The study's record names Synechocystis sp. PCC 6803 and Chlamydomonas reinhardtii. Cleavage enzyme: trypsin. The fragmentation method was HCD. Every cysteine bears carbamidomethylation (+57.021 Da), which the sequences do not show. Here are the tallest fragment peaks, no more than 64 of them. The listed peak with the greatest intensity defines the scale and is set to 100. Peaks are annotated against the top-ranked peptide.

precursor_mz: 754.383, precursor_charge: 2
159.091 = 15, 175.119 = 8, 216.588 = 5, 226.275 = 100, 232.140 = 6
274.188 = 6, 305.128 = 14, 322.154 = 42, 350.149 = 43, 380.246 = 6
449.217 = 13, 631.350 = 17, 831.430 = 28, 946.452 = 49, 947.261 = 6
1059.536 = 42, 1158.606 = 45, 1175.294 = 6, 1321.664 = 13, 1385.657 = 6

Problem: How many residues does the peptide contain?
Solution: 13 amino acid residues.

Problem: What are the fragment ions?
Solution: 175.12 -> y1 +R | 232.14 -> y2 +G | 631.35 -> y6 | 831.43 -> y8 +AE | 946.45 -> y9 +D | 1059.54 -> y10 +I | 1158.61 -> y11 +V | 1321.66 -> y12 +Y | 350.15 -> b2 +WY | 449.22 -> b3 +V | 322.15 -> a2 | 159.09 -> imm. W

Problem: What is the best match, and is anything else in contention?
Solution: WYVIDAEGQTLGR
Probability correct: 99%